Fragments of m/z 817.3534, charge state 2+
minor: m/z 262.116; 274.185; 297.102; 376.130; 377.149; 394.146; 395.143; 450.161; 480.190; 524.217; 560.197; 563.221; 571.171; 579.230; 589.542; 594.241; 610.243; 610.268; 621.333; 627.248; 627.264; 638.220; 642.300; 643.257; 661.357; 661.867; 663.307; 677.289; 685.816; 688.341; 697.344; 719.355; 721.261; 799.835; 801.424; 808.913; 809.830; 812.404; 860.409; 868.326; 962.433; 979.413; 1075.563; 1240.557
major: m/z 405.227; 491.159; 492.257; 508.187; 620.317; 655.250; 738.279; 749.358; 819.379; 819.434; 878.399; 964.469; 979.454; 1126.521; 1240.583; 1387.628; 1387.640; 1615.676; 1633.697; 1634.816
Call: MDFNFTEEQSMVR (99%)
Precursor mass error: +0.6 ppm; Organism: Caulobacter vibrioides; Precursor neutral mass: 1632.692 Da; Residues whose order the peaks leave open: M1-D2, V12-R13
Explained peaks:
  1633.697 precursor
  979.454 y8
  878.399 y7
  655.250 b5
  1126.521 y9
  508.187 b4
  749.358 y6
  620.317 y5
  738.279 b6-H2O
  405.227 y3
  491.159 b4-NH3
  492.257 y4
  1387.628 y11
  685.816 y11-NH3^2+
  524.217 internal DFNF
  480.190 a4
  962.433 y8-NH3
  394.146 b3
  638.220 b5-NH3
  262.116 internal FN
  376.130 b3-H2O
  1240.557 y10
  868.326 b7-NH3
  274.185 y2

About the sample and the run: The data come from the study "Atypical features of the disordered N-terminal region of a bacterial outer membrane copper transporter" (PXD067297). Organism(s): Caulobacter vibrioides NA1000. The sample: strain: NA1000; medium: PYE. Digested with trypsin. Acquired on timsTOF Pro.